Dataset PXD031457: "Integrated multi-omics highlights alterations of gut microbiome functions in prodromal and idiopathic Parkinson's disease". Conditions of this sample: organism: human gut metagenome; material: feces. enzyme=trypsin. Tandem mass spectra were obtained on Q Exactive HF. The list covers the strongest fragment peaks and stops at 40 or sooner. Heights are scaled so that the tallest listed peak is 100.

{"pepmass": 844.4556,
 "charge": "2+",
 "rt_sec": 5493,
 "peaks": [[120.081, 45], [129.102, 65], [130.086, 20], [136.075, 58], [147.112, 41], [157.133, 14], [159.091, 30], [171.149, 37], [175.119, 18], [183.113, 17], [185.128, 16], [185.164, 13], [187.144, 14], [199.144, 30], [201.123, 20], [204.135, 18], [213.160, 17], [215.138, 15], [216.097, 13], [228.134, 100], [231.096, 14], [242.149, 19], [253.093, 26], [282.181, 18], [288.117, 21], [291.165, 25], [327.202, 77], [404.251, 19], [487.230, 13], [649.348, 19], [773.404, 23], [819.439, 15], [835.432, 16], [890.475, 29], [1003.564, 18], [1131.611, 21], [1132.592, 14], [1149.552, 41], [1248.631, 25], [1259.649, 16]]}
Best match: VVTEGAGALAC(+57.02)AALLSGK
ID confidence: 0.99
Modified residues: carbamidomethylation on C11; Monoisotopic mass: 1686.8975 Da; Mass error: -0.5 ppm; Cleavages seen: 9 of 17; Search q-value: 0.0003; Precursor neutral mass: 1686.897 Da
Peak annotations: 147.112 y1, 204.135 y2, 291.165 y3, 404.251 y4, 819.439 y8, 890.475 y9, 1003.564 y10, 1131.611 y12, 199.144 b2, 129.102 y1-H2O, 130.086 y1-NH3, 282.181 b3-H2O, 171.149 a2, 242.149 int(GAL), 288.117 int(TEG)